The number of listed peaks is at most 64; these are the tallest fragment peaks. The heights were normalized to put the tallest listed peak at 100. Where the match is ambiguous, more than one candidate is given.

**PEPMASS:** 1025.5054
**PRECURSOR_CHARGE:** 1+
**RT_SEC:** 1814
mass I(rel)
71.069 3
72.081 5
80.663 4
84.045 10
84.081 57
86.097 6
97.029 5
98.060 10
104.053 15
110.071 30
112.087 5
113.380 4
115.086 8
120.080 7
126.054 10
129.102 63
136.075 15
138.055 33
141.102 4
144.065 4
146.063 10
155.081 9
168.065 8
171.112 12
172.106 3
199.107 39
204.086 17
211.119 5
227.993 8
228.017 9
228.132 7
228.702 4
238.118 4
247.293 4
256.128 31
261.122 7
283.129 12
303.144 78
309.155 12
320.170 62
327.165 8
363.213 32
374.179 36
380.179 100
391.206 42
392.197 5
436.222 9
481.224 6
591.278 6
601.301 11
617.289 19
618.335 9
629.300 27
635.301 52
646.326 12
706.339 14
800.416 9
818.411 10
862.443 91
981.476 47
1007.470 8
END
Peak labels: 283.13 (y2 +TY), 380.18 (y3 +P), 481.22 (y4 +T), 635.30 (y6 +PG), 706.34 (y7 +A), 862.44 (y8 +R), 320.17 (b2 +YR), 391.21 (b3 +A), 646.33 (b6 +PGT), 617.29 (y6-H2O), 629.30 (b6-NH3), 363.21 (a3), 618.34 (a6), 155.08 (internal PG), 171.11 (internal TP-CO), 199.11 (internal TP), 238.12 (internal PGT-H2O), 256.13 (internal PGT), 327.17 (internal APGT), 112.09 (imm R-NH3), 136.08 (imm Y)
Hits:
1. YRAPGTPTY 99%
Monoisotopic mass: 1024.4978 Da
Precursor error: +0.3 ppm
Share of listed intensity explained: 50%
Backbone bonds with an ion: 6 of 8
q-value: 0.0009
Protein match: Myelin-associated neurite-outgrowth inhibitor (FAM168B, A1KXE4)
Position in protein: 180-188
Neutral mass: 1024.498 Da
Residues whose order the peaks leave open: P4-G5, T8-Y9

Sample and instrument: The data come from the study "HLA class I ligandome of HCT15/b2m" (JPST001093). The sample under study is from Homo sapiens. Protease: none. The measurements were made on Q Exactive.